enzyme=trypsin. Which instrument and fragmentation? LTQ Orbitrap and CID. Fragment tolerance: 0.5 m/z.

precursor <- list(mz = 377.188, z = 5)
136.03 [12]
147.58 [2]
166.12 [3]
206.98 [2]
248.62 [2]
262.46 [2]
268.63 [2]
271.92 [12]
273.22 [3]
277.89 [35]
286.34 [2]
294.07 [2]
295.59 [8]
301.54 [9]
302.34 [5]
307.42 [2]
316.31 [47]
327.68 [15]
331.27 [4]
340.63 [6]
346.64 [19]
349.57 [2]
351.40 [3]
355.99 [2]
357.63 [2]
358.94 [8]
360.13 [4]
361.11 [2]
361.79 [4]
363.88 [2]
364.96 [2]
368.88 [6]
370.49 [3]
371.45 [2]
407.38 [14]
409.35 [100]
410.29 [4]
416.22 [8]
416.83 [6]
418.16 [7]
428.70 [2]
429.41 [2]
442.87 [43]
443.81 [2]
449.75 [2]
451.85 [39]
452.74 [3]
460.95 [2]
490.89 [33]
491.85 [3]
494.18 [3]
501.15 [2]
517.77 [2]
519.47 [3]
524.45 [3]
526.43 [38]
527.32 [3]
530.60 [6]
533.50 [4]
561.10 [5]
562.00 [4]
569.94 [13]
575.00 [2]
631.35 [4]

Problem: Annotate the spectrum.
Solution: 136.03 = imm(Y), 294.07 = b2+, 301.54 = b8+++, 316.31 = b5++ or y5++, 327.68 = y8+++, 331.27 = y2+, 407.38 = b7-H2O++, 409.35 = y7++, 442.87 = b8-H2O++, 451.85 = b8++, 490.89 = y8++, 494.18 = b4+, 526.43 = y9++, 569.94 = y10++

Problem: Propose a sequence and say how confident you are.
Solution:
- RHAEHISAYGEGNERR | near certain, 99%

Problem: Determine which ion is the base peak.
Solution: m/z 409.35 is due to y7++, that is, the last 7 residues (GEGNERR), charge 2+.

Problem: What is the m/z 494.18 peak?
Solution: The identity of the m/z 494.18 peak is b4+: the first 4 residues (RHAE), charge 1+.

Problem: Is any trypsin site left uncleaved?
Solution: After R1 and R15; 2 in total.

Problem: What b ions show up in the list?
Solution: b2, b4 and b8.